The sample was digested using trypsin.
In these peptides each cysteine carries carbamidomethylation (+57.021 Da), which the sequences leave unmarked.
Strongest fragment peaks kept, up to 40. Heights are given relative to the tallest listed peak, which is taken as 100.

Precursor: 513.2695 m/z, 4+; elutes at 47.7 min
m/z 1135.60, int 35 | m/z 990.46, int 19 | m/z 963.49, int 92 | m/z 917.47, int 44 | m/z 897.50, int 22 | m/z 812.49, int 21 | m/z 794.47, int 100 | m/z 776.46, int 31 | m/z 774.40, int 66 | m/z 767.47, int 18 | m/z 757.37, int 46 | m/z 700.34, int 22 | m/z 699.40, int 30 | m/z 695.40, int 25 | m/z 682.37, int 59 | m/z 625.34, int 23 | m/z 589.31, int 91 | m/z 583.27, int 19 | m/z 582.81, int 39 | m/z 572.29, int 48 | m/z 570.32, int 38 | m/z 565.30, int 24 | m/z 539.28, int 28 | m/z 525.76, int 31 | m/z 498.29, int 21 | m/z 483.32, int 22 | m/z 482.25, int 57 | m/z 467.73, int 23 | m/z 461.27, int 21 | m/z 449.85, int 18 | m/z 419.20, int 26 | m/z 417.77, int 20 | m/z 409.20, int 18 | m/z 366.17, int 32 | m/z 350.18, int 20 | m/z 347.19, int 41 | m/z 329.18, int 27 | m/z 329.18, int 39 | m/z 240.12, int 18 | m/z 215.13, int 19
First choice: EHVAKPSDVLSIGQEIEAK (probable, 90%)
PTMs: none
Chemical formula: C89H148N24O31
Calculated mass: 2049.0742 Da
Bonds covered: 6 of 18
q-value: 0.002
Measured neutral mass: 2049.049 Da
Peaks accounted for: b9 at 963.49 | y5 at 589.31 | y7 at 774.40 | b9++ at 482.25 | y5-NH3 at 572.29 | y7-NH3 at 757.37 | y3 at 347.19 | b3 at 366.17 | y3-H2O at 329.18 | b4-H2O at 419.20 | b5 at 565.30 | y6-NH3 at 700.34 | y6-H2O++ at 350.18